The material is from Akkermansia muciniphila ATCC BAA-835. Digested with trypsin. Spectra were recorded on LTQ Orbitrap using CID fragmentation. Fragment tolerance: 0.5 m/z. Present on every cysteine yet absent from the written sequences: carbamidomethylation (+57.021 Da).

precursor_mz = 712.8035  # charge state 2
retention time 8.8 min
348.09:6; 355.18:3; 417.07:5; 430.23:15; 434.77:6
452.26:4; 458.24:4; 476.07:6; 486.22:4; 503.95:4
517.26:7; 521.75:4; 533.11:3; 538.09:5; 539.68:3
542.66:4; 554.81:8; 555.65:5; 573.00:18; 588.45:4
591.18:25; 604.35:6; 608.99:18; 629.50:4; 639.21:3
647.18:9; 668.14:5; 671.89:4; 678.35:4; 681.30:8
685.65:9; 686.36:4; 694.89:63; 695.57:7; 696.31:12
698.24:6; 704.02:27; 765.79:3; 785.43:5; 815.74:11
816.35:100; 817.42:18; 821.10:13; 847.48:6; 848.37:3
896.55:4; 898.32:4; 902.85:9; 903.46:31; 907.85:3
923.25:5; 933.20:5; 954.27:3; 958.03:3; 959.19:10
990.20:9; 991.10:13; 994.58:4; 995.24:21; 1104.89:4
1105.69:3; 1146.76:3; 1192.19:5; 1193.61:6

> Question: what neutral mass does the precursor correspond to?
The expression (m/z − 1.00728) × 2 evaluates to 1423.592 Da.

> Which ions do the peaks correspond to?
430.23 [y4]; 517.26 [y5 +S]; 604.35 [y6 +S]; 816.35 [y8 +PD]; 903.46 [y9 +S]; 990.20 [y10 +S]; 647.18 [y13^2 +TDS]; 348.09 [b3 +MTD]; 608.99 [b6 +SSS]; 821.10 [b8 +PD]; 995.24 [b10 +SS]; 417.07 [b4-H2O]; 503.95 [b5-H2O]; 591.18 [b6-H2O]; 704.02 [parent-H2O^2]; 817.42 [y8 isotope]

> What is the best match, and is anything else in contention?
MTDSSSPDSSPASR
Conf.: very high